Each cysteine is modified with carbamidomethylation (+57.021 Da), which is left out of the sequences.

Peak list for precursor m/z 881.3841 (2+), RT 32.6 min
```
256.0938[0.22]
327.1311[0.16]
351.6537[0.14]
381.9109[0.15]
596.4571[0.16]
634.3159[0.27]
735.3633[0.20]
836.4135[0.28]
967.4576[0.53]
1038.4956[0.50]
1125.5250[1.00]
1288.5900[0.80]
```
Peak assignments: y_7+ at 634.3159 | y_8+ +T at 735.3633 | y_9+ +T at 836.4135 | y_10+ +M at 967.4576 | y_11+ +A at 1038.4956 | y_12+ +S at 1125.5250 | y_13+ +Y at 1288.5900 | b_3-H2O+ at 256.0938 | b_4-H2O+ at 327.1311
Rank 1: ADSAEYSAMTTGGQSSAK
Certainty: 90%
Mods: none | Theoretical neutral mass: 1760.7523 Da | Mass error: +0.8 ppm | Intensity explained: 90% | Bonds covered: 7 of 17 | Protein: Myosin-binding protein C, slow-type (Mybpc1, A0A571BEN1) | Position in protein: 395-412 | Measured neutral mass: 1760.754 Da | Residues whose order the peaks leave open: A1-E5, G12-K18

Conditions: Source species: Mus musculus. Sample conditions: material: soleus muscle fiber sarcoplasm, laser-microdissected; extract: tryptic digest. For digestion, trypsin was used. Acquisition instrument: Q Exactive.